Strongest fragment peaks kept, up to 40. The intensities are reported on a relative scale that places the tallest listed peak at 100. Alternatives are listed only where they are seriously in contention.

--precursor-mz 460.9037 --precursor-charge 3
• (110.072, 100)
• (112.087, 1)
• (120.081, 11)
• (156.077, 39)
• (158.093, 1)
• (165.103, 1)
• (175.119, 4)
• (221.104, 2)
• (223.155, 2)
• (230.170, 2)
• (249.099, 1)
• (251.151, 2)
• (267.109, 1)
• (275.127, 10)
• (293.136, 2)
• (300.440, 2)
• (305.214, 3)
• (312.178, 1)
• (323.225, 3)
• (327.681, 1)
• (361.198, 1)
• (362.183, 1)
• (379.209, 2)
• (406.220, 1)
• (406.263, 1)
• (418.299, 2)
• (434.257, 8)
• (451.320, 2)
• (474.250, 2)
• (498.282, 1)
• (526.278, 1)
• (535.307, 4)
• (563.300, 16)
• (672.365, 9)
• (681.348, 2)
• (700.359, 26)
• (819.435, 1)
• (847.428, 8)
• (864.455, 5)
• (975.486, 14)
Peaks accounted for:
  156.08 y1
  293.14 y2
  406.22 y3
  681.35 y5
  434.26 b1
  563.30 b2
  700.36 b3
  847.43 b4
  975.49 b5
  275.13 y2-H2O
  406.26 a1
  535.31 a2
  672.37 a3
  819.44 a4
  223.16 int. LH-CO
  249.10 int. EH-H2O
  251.15 int. LH
  267.11 int. EH
  379.21 int. QLH
  526.28 int. HFQL
  110.07 imm. H
  120.08 imm. F
  305.21 whole tag
Likeliest peptide: (tmtpro)-EEHFQLHH
Confidence in the match: 0.99
Calculated mass: 1379.6907 Da
Precursor error: -1.0 ppm
Cleavages seen: 7 of 7
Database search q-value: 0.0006
From protein: Dystrophin (DMD, P11532)
Protein positions: 263-270
Stretches of unproven order: none

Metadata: Sample organism: Homo sapiens. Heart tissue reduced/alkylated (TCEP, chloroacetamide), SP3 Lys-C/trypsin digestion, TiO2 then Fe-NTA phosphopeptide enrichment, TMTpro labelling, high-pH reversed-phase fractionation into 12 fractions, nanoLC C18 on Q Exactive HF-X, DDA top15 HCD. Proteins were cut into peptides with trypsin. Acquired on Q Exactive HF-X. Processing: isotope clusters collapsed and converted to charge 1; other peaks left as measured.